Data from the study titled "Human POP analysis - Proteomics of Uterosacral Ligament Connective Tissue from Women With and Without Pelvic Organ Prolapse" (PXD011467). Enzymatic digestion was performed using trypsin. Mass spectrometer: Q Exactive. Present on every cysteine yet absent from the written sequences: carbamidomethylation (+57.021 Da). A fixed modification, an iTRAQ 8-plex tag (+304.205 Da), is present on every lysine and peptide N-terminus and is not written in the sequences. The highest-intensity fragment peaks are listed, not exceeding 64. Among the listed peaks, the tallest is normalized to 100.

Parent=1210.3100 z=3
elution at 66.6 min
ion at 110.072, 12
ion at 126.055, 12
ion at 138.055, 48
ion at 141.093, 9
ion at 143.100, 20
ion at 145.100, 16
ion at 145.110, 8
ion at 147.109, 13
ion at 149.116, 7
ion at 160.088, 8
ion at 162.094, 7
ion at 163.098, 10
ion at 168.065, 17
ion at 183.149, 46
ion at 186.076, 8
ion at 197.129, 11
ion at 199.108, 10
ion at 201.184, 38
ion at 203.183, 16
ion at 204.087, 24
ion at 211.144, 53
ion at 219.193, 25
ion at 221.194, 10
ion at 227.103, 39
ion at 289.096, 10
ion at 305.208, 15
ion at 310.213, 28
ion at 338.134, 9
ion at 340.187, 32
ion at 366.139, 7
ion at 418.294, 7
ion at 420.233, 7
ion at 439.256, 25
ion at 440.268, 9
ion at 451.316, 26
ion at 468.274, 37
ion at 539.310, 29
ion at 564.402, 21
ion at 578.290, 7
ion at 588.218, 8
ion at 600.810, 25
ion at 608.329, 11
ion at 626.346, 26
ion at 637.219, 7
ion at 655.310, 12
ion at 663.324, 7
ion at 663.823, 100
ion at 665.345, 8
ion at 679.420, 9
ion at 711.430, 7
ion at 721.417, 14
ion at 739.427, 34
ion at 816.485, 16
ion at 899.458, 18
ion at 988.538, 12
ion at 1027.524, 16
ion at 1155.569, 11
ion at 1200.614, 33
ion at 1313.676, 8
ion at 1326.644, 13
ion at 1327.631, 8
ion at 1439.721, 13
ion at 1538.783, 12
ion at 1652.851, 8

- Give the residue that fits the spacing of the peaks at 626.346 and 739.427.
  The interval measures 113.081 and matches leucine or isoleucine (L/I), residue mass 113.084.

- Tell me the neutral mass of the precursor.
  Taking the proton mass 1.00728 off the m/z and then multiplying by 3 gives 3627.908 Da.

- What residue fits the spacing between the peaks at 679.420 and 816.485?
  Difference 137.065, in line with histidine (H) (residue mass 137.059).

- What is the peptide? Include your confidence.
  * YASICQQNGIVPIVEPEILPDGDHDLK (prob. 99%)

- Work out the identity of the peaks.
  451.32: y1
564.40: y2
679.42: y3
816.49: y4
988.54: y6
1200.61: y8
600.81: y8^2
1313.68: y9
1652.85: y12
468.27: b1
539.31: b2
626.35: b3
739.43: b4
899.46: b5
1027.52: b6
1155.57: b7
1326.64: b9
1439.72: b10
1538.78: b11
608.33: b3-H2O
721.42: b4-H2O
711.43: a4
310.21: int(IVP)
340.19: int(PEI)
439.26: int(PIVE)
637.22: int(PDGDHD)
665.35: int(PIVEPE)
110.07: imm H

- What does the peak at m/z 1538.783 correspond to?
  The peak at m/z 1538.783 is the ion b11, which here means the first 11 residues (YASICQQNGIV), charge 1+.

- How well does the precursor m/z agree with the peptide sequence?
  Theoretical m/z = 1210.3095, thus error = +0.4 ppm.

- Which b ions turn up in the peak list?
  b1, b2, b3, b4, b5, b6, b7, b9, b10 and b11.

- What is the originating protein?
  Fructose-bisphosphate aldolase C (ALDOC, P09972), residues 174 to 200 (not unique: other genes encoding it, 1).